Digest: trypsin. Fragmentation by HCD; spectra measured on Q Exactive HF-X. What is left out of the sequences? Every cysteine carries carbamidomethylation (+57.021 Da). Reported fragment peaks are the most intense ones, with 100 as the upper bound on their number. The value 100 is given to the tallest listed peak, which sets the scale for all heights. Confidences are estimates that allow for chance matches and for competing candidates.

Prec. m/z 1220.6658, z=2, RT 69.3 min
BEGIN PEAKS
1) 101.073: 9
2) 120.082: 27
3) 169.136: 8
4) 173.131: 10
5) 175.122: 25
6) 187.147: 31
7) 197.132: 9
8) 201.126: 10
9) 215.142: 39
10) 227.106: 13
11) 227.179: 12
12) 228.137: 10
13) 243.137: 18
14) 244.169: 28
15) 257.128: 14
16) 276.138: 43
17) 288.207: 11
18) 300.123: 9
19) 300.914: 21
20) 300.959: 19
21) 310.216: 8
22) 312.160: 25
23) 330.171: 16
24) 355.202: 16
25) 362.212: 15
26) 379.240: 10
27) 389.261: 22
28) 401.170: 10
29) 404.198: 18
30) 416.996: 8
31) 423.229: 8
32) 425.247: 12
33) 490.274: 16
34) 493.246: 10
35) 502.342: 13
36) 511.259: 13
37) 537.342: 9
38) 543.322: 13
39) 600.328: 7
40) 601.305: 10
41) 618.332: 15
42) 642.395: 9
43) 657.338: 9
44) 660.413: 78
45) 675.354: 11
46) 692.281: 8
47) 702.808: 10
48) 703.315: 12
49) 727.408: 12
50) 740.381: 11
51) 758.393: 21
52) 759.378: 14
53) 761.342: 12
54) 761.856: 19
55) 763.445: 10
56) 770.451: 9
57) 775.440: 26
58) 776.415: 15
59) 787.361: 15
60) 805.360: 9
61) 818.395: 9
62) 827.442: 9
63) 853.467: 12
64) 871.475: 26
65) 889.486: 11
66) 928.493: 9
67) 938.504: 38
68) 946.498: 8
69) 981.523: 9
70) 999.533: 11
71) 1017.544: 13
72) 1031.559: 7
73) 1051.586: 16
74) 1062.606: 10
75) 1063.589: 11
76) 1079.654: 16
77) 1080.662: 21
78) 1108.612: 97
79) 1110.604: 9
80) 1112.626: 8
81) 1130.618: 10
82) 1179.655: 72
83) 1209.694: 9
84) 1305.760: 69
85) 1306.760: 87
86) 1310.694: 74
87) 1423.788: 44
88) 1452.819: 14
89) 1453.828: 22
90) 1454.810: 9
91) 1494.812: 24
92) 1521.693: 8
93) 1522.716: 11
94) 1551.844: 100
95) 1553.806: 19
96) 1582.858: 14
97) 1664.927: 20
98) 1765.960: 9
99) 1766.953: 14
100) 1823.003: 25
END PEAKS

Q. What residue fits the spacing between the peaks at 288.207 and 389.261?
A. The gap comes to 101.054. The residue that fits is threonine (T), residue mass 101.048.

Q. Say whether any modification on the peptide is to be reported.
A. No, none to report.

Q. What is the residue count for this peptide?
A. 23 amino acid residues.

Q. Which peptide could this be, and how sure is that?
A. TLFQQGTLGALMAGLYDGTLTIR
Probability correct: 99%

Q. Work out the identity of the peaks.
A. y1 at 175.12, y2 at 288.21, y3 at 389.26, y4 at 502.34, y6 at 660.41, y7 at 775.44, y8 at 938.50, y9 at 1051.59, y10 at 1108.61, y11 at 1179.66, y12 at 1310.69, y13 at 1423.79, y14 at 1494.81, y15 at 1551.84, y15^2+ at 776.42, y16 at 1664.93, y17 at 1765.96, y18 at 1823.00, b2 at 215.14, b3 at 362.21, b4 at 490.27, b5 at 618.33, b6 at 675.35, b8 at 889.49, b9 at 946.50, b10 at 1017.54, b11 at 1130.62, y6-H2O at 642.40, y20-NH3^2+ at 1031.56, b2-H2O at 197.13, b5-H2O at 600.33, b5-NH3 at 601.31, b6-H2O at 657.34, b7-H2O at 758.39, b7-NH3 at 759.38, b8-H2O at 871.48, b9-H2O at 928.49, b10-H2O at 999.53, b11-H2O at 1112.63, a2 at 187.15, internal-QQ at 257.13, internal-FQ at 276.14, internal-FQQ at 404.20, immonium Q at 101.07, immonium F at 120.08, y17 isotope at 1766.95